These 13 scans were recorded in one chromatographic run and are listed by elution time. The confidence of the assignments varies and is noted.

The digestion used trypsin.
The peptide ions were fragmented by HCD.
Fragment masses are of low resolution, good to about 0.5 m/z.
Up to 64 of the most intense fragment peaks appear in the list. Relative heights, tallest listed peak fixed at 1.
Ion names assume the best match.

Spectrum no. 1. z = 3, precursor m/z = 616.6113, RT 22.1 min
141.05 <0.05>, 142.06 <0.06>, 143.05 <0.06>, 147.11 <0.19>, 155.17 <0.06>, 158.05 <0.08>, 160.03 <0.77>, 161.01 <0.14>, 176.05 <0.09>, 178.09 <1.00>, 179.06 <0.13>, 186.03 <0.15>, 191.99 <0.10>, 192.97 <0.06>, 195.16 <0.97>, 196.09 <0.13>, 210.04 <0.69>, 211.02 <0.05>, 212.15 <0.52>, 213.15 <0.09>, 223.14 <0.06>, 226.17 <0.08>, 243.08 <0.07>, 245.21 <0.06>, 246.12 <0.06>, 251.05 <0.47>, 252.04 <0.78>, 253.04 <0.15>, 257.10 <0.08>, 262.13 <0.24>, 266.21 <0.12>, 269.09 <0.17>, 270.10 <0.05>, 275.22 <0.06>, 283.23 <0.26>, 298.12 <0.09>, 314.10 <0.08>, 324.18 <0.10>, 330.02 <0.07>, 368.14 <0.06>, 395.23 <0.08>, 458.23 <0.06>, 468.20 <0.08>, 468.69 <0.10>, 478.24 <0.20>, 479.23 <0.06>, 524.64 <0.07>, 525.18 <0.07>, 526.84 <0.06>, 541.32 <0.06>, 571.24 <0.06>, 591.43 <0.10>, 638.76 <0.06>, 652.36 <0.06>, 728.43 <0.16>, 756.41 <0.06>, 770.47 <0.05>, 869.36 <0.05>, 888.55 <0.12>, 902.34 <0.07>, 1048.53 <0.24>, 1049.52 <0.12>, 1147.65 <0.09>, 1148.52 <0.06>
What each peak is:
* 147.11 = y1+
* 158.05 = a1+
* 186.03 = b1+
* 245.21 = y2-NH3+
* 252.04 = b4++
* 262.13 = y2+
* 478.24 = y4+
* 479.23 = y4+ iso1
* 591.43 = y5+
* 728.43 = y6+
* 888.55 = y7+
* 1048.53 = y8+
* 1049.52 = y8+ iso1
* 1147.65 = y9+
* 1148.52 = y9+ iso1
Top hit: [Carbamidomethyl]-KMANAGAVC[Carbamidomethyl]C[Carbamidomethyl]HLSEDK
Probability: 0.55
Other possibilities: K[Carbamidomethyl]MANAGAVC[Carbamidomethyl]C[Carbamidomethyl]HLSEDK (prob. 0.10)

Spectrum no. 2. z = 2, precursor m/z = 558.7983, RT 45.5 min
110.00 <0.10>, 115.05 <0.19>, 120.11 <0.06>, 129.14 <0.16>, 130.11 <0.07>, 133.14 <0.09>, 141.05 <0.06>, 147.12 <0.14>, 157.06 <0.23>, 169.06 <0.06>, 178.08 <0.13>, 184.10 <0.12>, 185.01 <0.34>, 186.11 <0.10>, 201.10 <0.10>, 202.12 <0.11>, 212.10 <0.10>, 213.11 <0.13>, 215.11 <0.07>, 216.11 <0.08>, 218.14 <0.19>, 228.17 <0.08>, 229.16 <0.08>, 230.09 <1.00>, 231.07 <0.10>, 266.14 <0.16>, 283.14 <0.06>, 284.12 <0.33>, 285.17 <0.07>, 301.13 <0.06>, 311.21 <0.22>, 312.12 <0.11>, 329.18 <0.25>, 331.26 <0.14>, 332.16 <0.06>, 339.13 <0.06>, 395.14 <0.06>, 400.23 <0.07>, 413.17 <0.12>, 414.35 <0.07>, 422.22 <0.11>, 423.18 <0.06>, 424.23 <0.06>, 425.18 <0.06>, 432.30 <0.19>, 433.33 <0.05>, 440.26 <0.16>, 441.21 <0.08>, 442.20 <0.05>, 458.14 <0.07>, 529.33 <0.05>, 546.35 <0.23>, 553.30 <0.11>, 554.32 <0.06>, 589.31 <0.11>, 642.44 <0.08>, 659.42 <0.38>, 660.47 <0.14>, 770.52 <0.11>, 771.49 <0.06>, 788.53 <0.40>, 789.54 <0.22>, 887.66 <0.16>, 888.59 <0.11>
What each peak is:
* 129.14 = y1-H2O+
* 147.12 = y1+
* 201.10 = y2-NH3+
* 202.12 = a2+
* 212.10 = b2-H2O+
* 213.11 = b2-NH3+
* 218.14 = y2+
* 230.09 = b2+
* 301.13 = a3+
* 311.21 = b3-H2O+
* 329.18 = b3+
* 331.26 = y3+
* 432.30 = y4+
* 433.33 = y4+ iso1
* 440.26 = b4-H2O+
* 458.14 = b4+
* 529.33 = y5-NH3+
* 546.35 = y5+
* 553.30 = b5-H2O+
* 642.44 = y6-NH3+
* 659.42 = y6+
* 660.47 = y6+ iso1
* 788.53 = y7+
* 789.54 = y7+ iso1
* 887.66 = y8+
* 888.59 = y8+ iso1
Top hit: N[Deamidated]NVELNTLAK
Probability: 0.65
Other possibilities: NN[Deamidated]VELNTLAK (prob. 0.35)

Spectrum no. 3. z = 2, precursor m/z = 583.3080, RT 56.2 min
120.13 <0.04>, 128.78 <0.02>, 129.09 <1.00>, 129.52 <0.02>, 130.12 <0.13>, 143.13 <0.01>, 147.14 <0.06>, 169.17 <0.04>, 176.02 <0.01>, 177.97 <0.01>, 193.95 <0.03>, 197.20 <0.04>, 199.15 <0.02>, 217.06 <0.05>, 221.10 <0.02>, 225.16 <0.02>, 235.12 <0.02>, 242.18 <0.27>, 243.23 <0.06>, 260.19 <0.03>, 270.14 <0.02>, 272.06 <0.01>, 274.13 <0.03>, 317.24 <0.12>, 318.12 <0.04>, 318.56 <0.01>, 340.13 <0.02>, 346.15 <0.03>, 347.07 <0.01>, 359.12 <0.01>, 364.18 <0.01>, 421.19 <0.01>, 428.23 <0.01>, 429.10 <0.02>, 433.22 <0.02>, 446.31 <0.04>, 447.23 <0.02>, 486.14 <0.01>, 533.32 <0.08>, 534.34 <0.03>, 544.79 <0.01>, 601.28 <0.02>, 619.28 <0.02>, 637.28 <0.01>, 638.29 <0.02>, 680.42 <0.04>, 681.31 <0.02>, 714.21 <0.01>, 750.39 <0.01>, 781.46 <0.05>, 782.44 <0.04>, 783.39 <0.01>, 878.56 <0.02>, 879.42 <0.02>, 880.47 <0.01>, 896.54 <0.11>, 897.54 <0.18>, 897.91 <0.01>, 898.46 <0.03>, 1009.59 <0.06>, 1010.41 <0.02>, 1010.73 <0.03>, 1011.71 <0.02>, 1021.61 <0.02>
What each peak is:
* 120.13 = imm. F
* 129.09 = a1+
* 147.14 = y1+
* 242.18 = a2+ or y2-H2O+
* 260.19 = y2+
* 317.24 = y3+
* 446.31 = y4+
* 447.23 = y4+ iso1
* 533.32 = y5+
* 534.34 = y5+ iso1
* 680.42 = y6+
* 781.46 = y7+
* 896.54 = y8+
* 1009.59 = y9+
* 1010.41 = y9+ iso1
Top hit: [Carbamidomethyl]-VLDTFSEGLK
Probability: 0.90
Other possibilities: n/a
Residues the ladder does not order: none

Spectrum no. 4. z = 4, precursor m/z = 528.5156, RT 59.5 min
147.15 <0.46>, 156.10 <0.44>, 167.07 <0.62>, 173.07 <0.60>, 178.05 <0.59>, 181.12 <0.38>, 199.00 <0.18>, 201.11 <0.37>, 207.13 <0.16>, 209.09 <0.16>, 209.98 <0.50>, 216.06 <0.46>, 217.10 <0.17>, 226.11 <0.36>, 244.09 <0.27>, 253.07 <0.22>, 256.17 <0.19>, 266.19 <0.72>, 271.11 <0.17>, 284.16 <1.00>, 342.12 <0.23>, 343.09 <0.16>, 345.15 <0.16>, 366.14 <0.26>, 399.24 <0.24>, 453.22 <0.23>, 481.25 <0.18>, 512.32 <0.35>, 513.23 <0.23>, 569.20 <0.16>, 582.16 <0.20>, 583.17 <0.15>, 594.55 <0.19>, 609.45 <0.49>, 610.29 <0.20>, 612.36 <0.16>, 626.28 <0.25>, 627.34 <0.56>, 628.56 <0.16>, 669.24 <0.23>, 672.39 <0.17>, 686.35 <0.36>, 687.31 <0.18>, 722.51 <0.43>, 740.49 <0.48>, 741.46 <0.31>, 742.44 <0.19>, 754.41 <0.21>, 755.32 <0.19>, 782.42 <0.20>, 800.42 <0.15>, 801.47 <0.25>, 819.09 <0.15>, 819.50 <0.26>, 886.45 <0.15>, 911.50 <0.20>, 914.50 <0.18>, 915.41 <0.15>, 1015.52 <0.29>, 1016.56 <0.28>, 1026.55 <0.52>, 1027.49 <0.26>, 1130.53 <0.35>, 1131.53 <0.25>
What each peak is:
* 147.15 = y1+
* 173.07 = a2+
* 201.11 = b2+
* 266.19 = y2-H2O+
* 284.16 = y2+
* 399.24 = y3+
* 512.32 = y4+
* 627.34 = y5+
* 686.35 = b11++
* 740.49 = y6+
* 782.42 = b6-NH3+
* 800.42 = b13++
* 886.45 = b7+
* 914.50 = b15++
Top hit: LSQEFH[Carbamidomethyl]SLEDKLDLDHK
Probability: 0.30
Other possibilities: [Carbamidomethyl]-LSQEFHSLEDKLDLDHK (prob. 0.15); LSQE[Carbamidomethyl]FHSLEDKLDLDHK (prob. 0.10); LSQEFHSLE[Carbamidomethyl]DKLDLDHK (prob. 0.10)

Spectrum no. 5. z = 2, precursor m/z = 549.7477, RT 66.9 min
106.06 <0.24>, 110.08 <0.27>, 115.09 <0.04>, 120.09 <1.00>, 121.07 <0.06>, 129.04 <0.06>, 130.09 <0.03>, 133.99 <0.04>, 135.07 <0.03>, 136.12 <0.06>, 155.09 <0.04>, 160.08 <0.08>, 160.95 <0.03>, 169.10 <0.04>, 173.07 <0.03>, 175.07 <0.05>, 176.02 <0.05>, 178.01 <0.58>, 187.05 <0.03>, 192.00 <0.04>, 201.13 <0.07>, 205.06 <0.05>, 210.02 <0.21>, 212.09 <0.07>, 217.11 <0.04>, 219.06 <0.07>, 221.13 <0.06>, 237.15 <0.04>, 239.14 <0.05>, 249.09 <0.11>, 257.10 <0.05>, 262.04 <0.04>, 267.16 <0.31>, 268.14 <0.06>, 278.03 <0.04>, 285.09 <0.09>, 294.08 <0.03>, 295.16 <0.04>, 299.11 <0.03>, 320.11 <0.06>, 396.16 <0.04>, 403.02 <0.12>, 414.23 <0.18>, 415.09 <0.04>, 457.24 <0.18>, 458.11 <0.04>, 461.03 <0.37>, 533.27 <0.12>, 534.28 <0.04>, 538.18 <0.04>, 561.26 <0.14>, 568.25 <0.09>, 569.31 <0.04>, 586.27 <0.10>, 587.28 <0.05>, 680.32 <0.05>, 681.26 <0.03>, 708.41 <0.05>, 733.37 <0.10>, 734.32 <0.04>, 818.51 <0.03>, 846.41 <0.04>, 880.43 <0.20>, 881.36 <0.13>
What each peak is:
* 106.06 = y1+
* 110.08 = imm. H
* 201.13 = y2-H2O+
* 219.06 = y2+
* 267.16 = a2+
* 295.16 = b2+
* 396.16 = a3+
* 403.02 = y7++
* 533.27 = a4+
* 538.18 = y5+
* 561.26 = b4+
* 708.41 = b5+
* 880.43 = b7+
* 881.36 = b7+ iso1
Top hit: FFEHFGDLS
Probability: 0.95
Other possibilities: n/a
Specificity: one end was not made by the enzyme
Residues the ladder does not order: E3-H4, G6-D7

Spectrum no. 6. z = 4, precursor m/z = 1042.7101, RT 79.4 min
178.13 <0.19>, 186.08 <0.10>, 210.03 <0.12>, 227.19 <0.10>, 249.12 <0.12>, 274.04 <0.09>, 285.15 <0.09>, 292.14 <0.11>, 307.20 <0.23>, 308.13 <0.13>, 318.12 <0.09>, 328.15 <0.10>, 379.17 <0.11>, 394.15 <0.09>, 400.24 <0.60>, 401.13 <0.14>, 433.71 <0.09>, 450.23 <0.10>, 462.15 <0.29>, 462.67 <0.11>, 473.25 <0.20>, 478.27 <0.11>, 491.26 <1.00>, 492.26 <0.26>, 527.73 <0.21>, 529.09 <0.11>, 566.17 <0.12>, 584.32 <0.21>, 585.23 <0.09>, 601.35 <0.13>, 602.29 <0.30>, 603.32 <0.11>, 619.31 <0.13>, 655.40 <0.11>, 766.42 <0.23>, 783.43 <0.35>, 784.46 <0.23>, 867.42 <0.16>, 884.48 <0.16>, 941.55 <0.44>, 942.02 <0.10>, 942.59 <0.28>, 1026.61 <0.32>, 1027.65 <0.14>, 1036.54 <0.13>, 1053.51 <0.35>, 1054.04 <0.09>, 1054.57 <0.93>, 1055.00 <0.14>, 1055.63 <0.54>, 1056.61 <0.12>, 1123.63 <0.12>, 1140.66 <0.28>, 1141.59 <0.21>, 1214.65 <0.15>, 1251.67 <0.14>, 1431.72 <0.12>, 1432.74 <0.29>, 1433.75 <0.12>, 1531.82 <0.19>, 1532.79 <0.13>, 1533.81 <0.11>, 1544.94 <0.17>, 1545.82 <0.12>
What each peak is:
* 249.12 = b4++
* 285.15 = b2+
* 307.20 = y2+
* 328.15 = b6++
* 394.15 = y3+
* 400.24 = b3+
* 401.13 = b3+ iso1
* 473.25 = y4-H2O+
* 491.26 = y4+
* 492.26 = y4+ iso1
* 527.73 = b10++ or y9++
* 584.32 = b5+
* 585.23 = b5+ iso1
* 601.35 = y5-H2O+
* 602.29 = y5-NH3+
* 603.32 = y5-NH3+ iso1
* 619.31 = y5+
* 655.40 = b6+
* 766.42 = y6+
* 783.43 = b7+
* 784.46 = b7+ iso1
* 867.42 = y7+
* 884.48 = b8+
* 941.55 = b9+
* 1026.61 = a10+
* 1036.54 = b10-H2O+ or y9-NH3+
* 1053.51 = y9+
* 1054.04 = b19++
* 1054.57 = b10+
* 1140.66 = y10+
* 1141.59 = y10+ iso1
* 1214.65 = b11+
* 1431.72 = y12+
* 1432.74 = b13+
* 1433.75 = b13+ iso1
* 1531.82 = b14+
* 1532.79 = b14+ iso1
Top hit: [Carbamidomethyl]-RADPSAQTGIC[Carbamidomethyl]M[Oxidation]AVEGDNC[Carbamidomethyl]VFDGVIYQSGETFQPSC[Carbamidomethyl]K
Probability: 0.75
Other possibilities: n/a

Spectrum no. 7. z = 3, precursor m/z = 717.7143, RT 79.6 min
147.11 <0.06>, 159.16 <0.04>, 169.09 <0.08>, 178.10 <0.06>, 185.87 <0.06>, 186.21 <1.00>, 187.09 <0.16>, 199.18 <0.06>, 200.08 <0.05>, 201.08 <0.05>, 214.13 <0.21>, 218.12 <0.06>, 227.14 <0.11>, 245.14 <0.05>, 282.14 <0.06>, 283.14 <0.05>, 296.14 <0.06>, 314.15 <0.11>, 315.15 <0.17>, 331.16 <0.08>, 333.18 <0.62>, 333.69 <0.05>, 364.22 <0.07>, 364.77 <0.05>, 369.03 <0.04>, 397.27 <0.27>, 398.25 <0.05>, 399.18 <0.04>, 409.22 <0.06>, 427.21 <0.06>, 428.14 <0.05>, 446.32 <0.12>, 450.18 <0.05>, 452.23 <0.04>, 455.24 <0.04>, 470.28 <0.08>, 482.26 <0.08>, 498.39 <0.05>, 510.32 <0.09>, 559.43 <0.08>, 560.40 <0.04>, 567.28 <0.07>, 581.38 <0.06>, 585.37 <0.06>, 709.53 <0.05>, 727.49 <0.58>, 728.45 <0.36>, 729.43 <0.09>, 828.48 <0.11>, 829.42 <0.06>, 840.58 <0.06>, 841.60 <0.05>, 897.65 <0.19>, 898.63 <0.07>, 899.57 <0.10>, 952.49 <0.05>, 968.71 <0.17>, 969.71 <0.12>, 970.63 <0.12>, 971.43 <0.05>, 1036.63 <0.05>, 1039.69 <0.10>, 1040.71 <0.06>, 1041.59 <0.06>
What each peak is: nothing assigned
Top hit: none found

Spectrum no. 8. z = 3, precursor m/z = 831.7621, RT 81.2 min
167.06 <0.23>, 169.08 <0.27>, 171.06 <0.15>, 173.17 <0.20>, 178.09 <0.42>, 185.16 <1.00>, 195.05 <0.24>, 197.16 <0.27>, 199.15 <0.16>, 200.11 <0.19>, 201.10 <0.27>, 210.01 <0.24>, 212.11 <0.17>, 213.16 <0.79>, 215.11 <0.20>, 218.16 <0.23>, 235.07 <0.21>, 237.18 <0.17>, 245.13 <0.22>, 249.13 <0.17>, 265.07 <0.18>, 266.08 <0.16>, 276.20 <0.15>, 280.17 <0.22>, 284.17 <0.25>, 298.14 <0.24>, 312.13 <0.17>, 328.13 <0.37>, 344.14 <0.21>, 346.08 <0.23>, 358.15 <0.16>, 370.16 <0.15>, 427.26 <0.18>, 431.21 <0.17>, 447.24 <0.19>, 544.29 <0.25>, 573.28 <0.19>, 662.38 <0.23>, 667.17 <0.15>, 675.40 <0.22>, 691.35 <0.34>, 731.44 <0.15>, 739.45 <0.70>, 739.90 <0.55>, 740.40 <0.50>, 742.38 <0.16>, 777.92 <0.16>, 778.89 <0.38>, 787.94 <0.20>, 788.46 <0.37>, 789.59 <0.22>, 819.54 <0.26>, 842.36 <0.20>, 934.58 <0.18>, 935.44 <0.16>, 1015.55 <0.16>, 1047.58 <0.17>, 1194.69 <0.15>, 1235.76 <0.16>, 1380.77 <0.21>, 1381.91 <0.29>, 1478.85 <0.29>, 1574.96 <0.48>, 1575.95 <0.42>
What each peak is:
* 185.16 = a2+
* 195.05 = b2-H2O+
* 213.16 = b2+
* 284.17 = y2+
* 312.13 = b3+
* 427.26 = b4+
* 431.21 = y3+
* 544.29 = y4+
* 691.35 = y5+
* 739.45 = y12++
* 778.89 = y13-H2O++
* 787.94 = y13++
* 819.54 = y6+
* 934.58 = y7+
* 1380.77 = y11+
* 1574.96 = y13+
* 1575.95 = y13+ iso1
Top hit: LVVDETYVPPPFSDDKFIFHK
Probability: 0.99
Other possibilities: n/a
Specificity: one end was not made by the enzyme
Residues the ladder does not order: L1-V2, E5-V8, P11-D14, H20-K21

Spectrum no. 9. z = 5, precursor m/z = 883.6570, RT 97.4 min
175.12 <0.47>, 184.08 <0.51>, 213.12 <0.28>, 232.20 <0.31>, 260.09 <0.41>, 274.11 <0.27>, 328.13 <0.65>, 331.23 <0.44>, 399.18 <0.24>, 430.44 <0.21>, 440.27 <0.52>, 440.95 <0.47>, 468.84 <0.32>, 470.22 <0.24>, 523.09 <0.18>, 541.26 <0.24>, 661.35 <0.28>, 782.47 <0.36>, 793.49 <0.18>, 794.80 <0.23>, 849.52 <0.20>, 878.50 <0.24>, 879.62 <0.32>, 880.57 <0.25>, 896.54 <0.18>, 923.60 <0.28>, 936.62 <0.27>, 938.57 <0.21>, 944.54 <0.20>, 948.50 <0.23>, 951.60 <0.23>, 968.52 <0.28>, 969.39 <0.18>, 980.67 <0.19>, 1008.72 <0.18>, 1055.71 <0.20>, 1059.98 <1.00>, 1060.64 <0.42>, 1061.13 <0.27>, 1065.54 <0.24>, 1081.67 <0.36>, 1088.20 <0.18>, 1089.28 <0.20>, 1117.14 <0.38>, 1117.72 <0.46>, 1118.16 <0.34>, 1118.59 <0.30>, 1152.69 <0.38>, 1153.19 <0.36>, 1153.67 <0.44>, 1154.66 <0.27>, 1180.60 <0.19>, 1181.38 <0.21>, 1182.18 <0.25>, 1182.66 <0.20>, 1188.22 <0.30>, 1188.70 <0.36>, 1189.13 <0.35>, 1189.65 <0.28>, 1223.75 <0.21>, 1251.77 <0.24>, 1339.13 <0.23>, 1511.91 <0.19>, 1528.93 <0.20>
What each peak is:
* 175.12 = y1+
* 213.12 = y3++
* 232.20 = a2+
* 260.09 = b2+
* 331.23 = b3+
* 440.27 = y7++
* 782.47 = y6+
* 849.52 = y15++
* 878.50 = b8-H2O+
* 879.62 = y7+
* 896.54 = b8+
* 1117.14 = y19++
* 1152.69 = y20++
* 1188.22 = y21++
* 1223.75 = y22++
* 1339.13 = y24++
Top hit: [Carbamidomethyl]-AMAVLTDHPYASLTLPDDAAADC[Carbamidomethyl]LFLRPGQPGLPPFLLHR
Probability: 0.35
Other possibilities: n/a

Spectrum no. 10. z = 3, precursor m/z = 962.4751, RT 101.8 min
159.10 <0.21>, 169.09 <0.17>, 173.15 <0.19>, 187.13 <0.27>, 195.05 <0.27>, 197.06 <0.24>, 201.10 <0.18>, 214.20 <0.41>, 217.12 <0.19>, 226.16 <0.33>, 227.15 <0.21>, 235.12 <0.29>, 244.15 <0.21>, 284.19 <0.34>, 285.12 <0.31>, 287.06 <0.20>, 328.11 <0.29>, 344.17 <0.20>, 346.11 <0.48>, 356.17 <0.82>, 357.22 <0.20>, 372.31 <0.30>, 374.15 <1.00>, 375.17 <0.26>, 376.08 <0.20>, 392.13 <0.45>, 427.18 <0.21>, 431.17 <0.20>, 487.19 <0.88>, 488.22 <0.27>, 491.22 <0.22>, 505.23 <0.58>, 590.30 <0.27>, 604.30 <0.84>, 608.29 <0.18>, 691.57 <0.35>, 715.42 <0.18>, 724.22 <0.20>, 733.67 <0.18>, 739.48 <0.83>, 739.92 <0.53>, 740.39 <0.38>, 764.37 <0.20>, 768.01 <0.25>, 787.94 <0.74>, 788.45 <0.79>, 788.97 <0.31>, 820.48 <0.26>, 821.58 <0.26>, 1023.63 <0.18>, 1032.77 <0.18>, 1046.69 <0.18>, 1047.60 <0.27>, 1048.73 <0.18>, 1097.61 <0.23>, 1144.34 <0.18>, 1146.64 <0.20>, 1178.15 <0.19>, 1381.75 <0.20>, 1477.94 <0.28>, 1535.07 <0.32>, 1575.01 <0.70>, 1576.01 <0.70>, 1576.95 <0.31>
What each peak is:
* 159.10 = b2+
* 244.15 = y2-NH3+
* 505.23 = y4+
* 715.42 = y6-H2O+
* 768.01 = y13++
* 1047.60 = y9+
* 1048.73 = y9+ iso1
* 1146.64 = y10+
Top hit: ASYIPASDGVQNFFQIVSNLLDEDNK via the M+1 peak
Probability: 0.25
Other possibilities: GDAGAPGAPGSQGAPGLQGMPGERGAAGLPGPK via the M+2 peak (prob. 0.05)

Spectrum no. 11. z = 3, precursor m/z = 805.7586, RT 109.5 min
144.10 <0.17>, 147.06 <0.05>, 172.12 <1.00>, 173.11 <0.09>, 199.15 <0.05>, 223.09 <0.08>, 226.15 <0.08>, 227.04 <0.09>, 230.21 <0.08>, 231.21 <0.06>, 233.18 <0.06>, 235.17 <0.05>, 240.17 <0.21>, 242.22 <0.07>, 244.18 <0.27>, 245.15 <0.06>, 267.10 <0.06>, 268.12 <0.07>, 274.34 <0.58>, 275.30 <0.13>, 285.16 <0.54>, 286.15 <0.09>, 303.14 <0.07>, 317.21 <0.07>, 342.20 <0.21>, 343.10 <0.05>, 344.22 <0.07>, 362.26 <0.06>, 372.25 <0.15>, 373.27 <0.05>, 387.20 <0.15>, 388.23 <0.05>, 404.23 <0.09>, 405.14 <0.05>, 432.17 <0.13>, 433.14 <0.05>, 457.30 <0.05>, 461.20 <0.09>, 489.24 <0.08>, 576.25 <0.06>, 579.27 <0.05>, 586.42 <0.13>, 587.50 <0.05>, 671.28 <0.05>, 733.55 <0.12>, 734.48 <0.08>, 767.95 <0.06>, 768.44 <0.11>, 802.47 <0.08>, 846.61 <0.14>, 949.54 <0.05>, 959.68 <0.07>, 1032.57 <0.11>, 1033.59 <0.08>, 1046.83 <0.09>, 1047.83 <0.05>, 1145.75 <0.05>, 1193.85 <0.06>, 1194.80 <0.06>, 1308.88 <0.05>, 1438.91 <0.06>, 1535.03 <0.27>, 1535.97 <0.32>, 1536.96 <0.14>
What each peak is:
* 144.10 = a1+
* 147.06 = y1+
* 172.12 = b1+
* 226.15 = y2-H2O+
* 244.18 = y2+
* 267.10 = b2-H2O+
* 268.12 = b2-NH3+
* 285.16 = b2+
* 317.21 = b6++
* 372.25 = y3+
* 373.27 = y3+ iso1
* 404.23 = a3+
* 432.17 = b3+
* 576.25 = b5+
* 586.42 = y5+
* 587.50 = y5+ iso1
* 733.55 = y6+
* 767.95 = y13++
* 846.61 = y7+
* 959.68 = y8+
* 1046.83 = y9+
* 1047.83 = y9+ iso1
* 1193.85 = y10+
* 1194.80 = y10+ iso1
* 1308.88 = y11+
* 1535.03 = y13+
* 1535.97 = y13+ iso1
Top hit: [Carbamyl]-QLFSGGTFPEDFSILFTIKPK
Probability: 0.90
Other possibilities: n/a
Residues the ladder does not order: S4-G5, T7-F8, P9-E10, T17-I18

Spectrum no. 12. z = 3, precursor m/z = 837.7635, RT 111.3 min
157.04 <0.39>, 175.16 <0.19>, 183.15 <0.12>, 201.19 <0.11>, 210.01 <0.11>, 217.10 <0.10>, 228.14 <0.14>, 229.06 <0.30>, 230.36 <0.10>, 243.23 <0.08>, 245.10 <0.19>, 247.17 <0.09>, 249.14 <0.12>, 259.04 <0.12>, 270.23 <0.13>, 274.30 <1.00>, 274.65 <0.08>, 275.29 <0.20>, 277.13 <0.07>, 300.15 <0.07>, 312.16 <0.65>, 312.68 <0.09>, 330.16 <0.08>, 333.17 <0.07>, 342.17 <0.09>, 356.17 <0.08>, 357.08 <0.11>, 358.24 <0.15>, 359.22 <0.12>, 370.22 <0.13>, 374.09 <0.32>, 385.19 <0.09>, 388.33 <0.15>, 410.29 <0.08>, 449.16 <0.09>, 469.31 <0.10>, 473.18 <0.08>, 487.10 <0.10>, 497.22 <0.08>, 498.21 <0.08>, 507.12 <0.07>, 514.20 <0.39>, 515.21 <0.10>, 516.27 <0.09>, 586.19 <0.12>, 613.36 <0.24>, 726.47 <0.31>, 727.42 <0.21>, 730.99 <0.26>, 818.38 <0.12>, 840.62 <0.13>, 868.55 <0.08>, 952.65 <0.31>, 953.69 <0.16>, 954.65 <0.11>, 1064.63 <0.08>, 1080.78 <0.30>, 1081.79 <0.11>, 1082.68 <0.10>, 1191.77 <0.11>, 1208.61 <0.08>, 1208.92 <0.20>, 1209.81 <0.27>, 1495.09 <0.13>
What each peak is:
* 157.04 = b1+ or y1-H2O+
* 175.16 = y1+
* 270.23 = b2+
* 312.16 = y2+
* 385.19 = b3+
* 410.29 = y3-NH3+
* 497.22 = y4-NH3+
* 514.20 = y4+ or b4+
* 613.36 = y5+
* 726.47 = y6+
* 952.65 = y8+
* 953.69 = y8+ iso1
* 1080.78 = y9+
* 1081.79 = y9+ iso1
* 1208.61 = y10+
Top hit: [Carbamyl]-ILDEEVFEGDIQQLLLVSDHR
Probability: 0.85
Other possibilities: n/a
Residues the ladder does not order: I1-L2, E4-I11, V17-D19

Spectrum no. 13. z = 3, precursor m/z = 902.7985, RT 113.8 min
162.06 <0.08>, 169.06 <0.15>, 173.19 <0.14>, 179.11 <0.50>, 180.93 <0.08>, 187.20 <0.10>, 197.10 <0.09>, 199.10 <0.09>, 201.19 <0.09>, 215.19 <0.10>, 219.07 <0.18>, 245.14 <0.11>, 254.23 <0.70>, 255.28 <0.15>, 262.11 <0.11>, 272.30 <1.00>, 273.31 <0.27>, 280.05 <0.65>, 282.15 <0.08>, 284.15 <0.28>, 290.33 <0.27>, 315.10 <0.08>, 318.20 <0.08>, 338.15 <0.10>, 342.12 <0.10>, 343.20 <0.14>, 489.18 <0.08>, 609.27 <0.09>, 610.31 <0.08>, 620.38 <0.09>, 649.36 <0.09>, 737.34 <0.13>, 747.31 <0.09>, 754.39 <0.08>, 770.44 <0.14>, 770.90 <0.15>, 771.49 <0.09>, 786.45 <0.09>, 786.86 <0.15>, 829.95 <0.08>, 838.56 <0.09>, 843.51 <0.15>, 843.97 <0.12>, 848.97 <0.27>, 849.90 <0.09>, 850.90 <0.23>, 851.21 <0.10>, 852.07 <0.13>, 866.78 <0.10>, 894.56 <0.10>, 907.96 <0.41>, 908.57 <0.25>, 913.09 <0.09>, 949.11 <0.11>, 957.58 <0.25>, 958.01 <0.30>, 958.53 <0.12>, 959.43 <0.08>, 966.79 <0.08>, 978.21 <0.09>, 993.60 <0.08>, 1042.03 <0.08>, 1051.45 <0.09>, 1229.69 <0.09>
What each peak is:
* 179.11 = y1+
* 187.20 = b3++
* 262.11 = y2-H2O+
* 280.05 = y2+
* 737.34 = b13++ or a7+
* 747.31 = b7-H2O+
* 786.45 = y14++ or b14++
* 894.56 = b8+
* 907.96 = b16++
* 957.58 = b17++
Top hit: KFPSGTFEQISHLVNEVVSLTITC[Carbamidomethyl]
Probability: 0.90
Other possibilities: n/a
Specificity: one end was not made by the enzyme
Residues the ladder does not order: K1-P3, S4-E8, Q9-E16, V18-I22